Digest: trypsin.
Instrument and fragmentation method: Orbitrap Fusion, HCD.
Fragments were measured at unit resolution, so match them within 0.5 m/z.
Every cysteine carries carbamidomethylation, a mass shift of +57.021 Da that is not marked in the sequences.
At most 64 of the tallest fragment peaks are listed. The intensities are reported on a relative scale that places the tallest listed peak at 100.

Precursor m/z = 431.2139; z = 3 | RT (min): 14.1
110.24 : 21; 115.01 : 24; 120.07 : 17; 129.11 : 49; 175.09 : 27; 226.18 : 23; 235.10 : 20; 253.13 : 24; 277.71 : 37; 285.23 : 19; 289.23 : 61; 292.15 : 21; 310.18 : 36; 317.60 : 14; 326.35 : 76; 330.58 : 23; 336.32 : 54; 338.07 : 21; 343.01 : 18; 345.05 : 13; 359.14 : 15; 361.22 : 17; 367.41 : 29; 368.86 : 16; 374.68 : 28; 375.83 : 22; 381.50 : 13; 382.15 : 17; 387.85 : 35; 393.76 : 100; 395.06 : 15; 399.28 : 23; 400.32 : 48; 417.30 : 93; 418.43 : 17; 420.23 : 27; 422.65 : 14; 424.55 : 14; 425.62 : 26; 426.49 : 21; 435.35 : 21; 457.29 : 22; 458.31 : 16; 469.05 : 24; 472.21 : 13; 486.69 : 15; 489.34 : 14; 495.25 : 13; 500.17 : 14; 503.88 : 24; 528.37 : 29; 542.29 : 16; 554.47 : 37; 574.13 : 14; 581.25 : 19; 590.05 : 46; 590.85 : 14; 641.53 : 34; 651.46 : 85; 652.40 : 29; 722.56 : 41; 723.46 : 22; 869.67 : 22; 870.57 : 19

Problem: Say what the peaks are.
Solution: 175.09 y1 +R, 289.23 y3 +GG, 417.30 y4 +Q, 554.47 y5 +H, 277.71 y5^2, 651.46 y6 +P, 326.35 y6^2, 722.56 y7 +A, 869.67 y8 +F, 435.35 y8^2, 503.88 y9^2 +H, 336.32 y9^3, 590.05 y11^2 +GD, 393.76 y11^3, 641.53 b6, 399.28 y4-18, 425.62 p-18^3, 110.24 Imm-H, 120.07 Imm-F, 418.43 y4 iso1, 652.40 y6 iso1, 723.46 y7 iso1

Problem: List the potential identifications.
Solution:
#1 IGDHFAPHQGGR [0.99]

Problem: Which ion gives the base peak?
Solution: Assignment for m/z 393.76: y11^3, i.e. the last 11 residues (GDHFAPHQGGR), charge 3+.

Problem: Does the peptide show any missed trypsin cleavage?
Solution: There are none.

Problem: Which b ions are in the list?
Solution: b6.

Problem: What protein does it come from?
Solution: Beta-ribofuranosylaminobenzene 5'-phosphate synthase family (TK0001_4146, A0A2N9ATW8), residues 362 to 373; the same sequence is also encoded elsewhere (other genes: 2).